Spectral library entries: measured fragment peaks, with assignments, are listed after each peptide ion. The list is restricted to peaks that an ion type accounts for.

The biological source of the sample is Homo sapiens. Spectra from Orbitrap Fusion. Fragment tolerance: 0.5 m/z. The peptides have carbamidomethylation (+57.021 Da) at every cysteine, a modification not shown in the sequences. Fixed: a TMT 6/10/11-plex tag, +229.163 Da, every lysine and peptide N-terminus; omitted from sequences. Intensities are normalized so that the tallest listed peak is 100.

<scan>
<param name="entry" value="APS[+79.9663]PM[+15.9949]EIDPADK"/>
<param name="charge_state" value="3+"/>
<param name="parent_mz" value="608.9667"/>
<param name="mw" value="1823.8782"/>
<mz>330.2 376.3 420.7 469.5 491.1 526.2 534.8 564.4 583.7 603.1 632.4 659.3 774.4 1068.5</mz>
<RelativeIntensity>70 56 35 37 54 100 29 95 44 66 44 88 34 15</RelativeIntensity>
<ann>"y4 2+" "y1" "b6-H3PO4 2+" "b6 2+" "y2" "b7 2+" "b8-H3PO4 2+" "b4-H3PO4" "b8 2+" "parent-H2O 3+" "b9 2+" "y4" "y5" "b8-H3PO4"</ann>
</scan>
Certainty: very strong, 99%